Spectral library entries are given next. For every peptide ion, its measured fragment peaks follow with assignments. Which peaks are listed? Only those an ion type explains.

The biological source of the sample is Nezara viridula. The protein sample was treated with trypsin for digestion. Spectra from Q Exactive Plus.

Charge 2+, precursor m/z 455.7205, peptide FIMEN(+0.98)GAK
84.045, 4 "immonium E-18"
84.081, 8 "immonium K-17"
86.097, 70 "immonium L/I"
104.053, 5 "immonium M"
120.081, 88 "immonium F"
129.102, 13 "y1-18"
130.086, 3 "y1-17"
147.113, 11 "y1"
201.123, 2 "y2-17"
218.150, 4 "y2"
233.165, 100 "a2"
244.093, 1 "int(N(+0.98)GA)"
261.089, 3 "int(ME)"
261.160, 15 "b2"
275.171, 21 "y3"
372.187, 3 "y4-18"
390.198, 25 "y4"
433.138, 1 "int(MEN(+0.98)G)"
501.231, 5 "y5-18"
519.242, 13 "y5"
632.269, 5 "y6-18"
650.281, 72 "y6"
763.366, 7 "y7"
Estimated confidence: 99%

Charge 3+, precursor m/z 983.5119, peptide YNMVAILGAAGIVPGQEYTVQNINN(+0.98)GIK
242.149, 6 "int(LGA)"
278.113, 23 "b2"
283.139, 22 "int(PGQ)"
317.217, 24 "y3"
341.217, 6 "int(AGIV)"
409.153, 16 "b3"
412.182, 30 "int(PGQE)"
432.244, 17 "y4"
508.220, 7 "b4"
546.287, 25 "y5"
562.231, 7 "b5-17"
575.242, 13 "int(PGQEY)"
579.256, 12 "b5"
659.371, 7 "y6"
675.313, 12 "b6-17"
692.343, 18 "b6"
773.413, 30 "y7"
788.402, 8 "b7-17"
805.427, 11 "b7"
829.414, 6 "y15-18^2"
829.905, 19 "y15-17^2"
838.416, 100 "y15^2"
862.445, 6 "b8"
884.444, 18 "y8-17"
887.949, 20 "y16^2"
888.450, 26 "y16^2+i"
901.470, 26 "y8"
933.486, 15 "b9"
1000.548, 18 "y9"
1004.517, 13 "b10"
1044.527, 7 "b11-17"
1061.544, 22 "b11"
1101.589, 30 "y10"
1174.625, 12 "b12"
1264.649, 23 "y11"
1273.698, 11 "b13"
1393.694, 13 "y12"
1578.770, 8 "y14"
1657.809, 7 "y15-18"
1658.809, 15 "y15-17"
1675.828, 75 "y15"
1774.889, 8 "y16"
Estimated confidence: 98%

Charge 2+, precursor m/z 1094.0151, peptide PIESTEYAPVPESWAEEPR
175.118, 2 "y1"
183.149, 14 "a2"
211.144, 12 "b2"
243.132, 1 "int(IE)"
272.171, 19 "y2"
312.190, 1 "a3"
340.186, 22 "b3"
401.214, 5 "y3"
409.206, 4 "b4-18"
427.218, 9 "b4"
447.174, 1 "int(ESTE)"
510.251, 6 "b5-18"
516.209, 1 "int(WAEE)"
528.268, 4 "b5"
530.254, 1 "y4"
550.753, 1 "y9^2"
601.295, 4 "y5"
629.313, 1 "a6"
639.298, 9 "b6-18"
657.307, 13 "b6"
787.370, 2 "y6"
792.373, 5 "a7"
802.366, 5 "b7-18"
820.371, 10 "b7"
863.411, 4 "a8"
873.395, 7 "b8-18"
874.402, 9 "y7"
891.408, 13 "b8"
1085.502, 1 "parent-17^2"
1087.525, 5 "b10"
1100.499, 41 "y9"
1199.575, 3 "y10"
1296.620, 100 "y11"
1367.656, 30 "y12"
1530.715, 21 "y13"
1659.752, 7 "y14"
1660.762, 8 "y14+i"
1847.848, 6 "y16"
1976.890, 3 "y17"
Estimated confidence: 99%